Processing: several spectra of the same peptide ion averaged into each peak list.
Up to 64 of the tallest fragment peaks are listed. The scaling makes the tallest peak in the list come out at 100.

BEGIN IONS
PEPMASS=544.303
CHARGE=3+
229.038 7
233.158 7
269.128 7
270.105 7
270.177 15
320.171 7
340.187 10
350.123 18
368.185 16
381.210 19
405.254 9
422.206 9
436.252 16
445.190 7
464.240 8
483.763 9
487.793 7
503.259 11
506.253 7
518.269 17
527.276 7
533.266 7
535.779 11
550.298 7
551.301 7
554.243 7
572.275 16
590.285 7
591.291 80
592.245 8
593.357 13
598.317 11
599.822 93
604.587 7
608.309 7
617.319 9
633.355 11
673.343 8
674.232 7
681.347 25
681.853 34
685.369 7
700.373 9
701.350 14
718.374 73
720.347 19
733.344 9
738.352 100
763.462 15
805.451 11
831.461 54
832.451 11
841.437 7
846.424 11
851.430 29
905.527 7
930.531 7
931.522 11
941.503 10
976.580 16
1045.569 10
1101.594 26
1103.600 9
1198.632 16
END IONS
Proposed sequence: VAVYPGNVLSLHFSK, 99%
Bond coverage: 8 of 14
Residues the ladder does not order: V1-V3, G6-N7, S10-L11, F13-K15
Fragment annotation: 270.177 [b3]; 368.185 [int. PGNV]; 381.210 [y3]; 518.269 [y4]; 551.301 [y10++]; 591.291 [y11-NH3++]; 599.822 [y11++]; 617.319 [b12-NH3++]; 681.347 [y12++]; 681.853 [y12++ 13C]; 700.373 [y6-H2O]; 701.350 [b7]; 718.374 [y6]; 831.461 [y7]; 832.451 [y7 13C]; 930.531 [y8]; 1101.594 [y10]; 1198.632 [y11]

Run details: Sample source (organism): Zea mays. For these spectra the fragmentation method was CID.